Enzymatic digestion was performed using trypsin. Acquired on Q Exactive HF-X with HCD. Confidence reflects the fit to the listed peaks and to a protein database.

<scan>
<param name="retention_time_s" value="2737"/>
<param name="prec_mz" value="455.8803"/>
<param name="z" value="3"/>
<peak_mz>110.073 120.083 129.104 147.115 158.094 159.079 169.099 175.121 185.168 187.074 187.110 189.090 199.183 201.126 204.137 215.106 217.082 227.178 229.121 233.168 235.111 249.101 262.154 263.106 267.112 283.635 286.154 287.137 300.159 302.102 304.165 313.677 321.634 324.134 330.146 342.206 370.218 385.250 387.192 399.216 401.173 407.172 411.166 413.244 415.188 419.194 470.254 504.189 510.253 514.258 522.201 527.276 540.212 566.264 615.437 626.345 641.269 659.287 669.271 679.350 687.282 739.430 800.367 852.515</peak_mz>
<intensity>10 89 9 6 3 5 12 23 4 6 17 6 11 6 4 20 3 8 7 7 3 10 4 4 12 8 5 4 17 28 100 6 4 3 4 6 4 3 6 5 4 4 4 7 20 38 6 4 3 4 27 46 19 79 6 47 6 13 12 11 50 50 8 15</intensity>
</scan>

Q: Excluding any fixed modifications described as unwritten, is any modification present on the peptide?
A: Nope.

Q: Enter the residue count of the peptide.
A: The peptide is 11 residues long.

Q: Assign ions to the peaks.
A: 175.121 is y1+ | 304.165 is y2+ | 419.194 is y3+ | 566.264 is y4+ | 283.635 is y4++ | 679.350 is y5+ | 267.112 is b2+ | 324.134 is b3+ | 540.212 is b5+ | 687.282 is b6+ | 800.367 is b7+ | 158.094 is y1-NH3+ | 286.154 is y2-H2O+ | 287.137 is y2-NH3+ | 249.101 is b2-H2O+ | 407.172 is b4-H2O+ | 522.201 is b5-H2O+ | 669.271 is b6-H2O+ | 659.287 is a6+ | 159.079 is internal-GT | 235.111 is internal-DF-CO | 263.106 is internal-DF | 411.166 is internal-HGTD | 110.073 is imm H | 120.083 is imm F

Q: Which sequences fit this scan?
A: EHGTDFLFDER (confidence 99%)
Probable second peptide in the scan: VDADLIIVGAHSR (3+), giving 215.106 is b2+ | 262.154 is y2+ | 399.216 is y3+ | 401.173 is b4+ | 470.254 is y4+ | 514.258 is b5+ | 527.276 is y5+ | 626.345 is y6+ | 739.430 is y7+ | 852.515 is y8+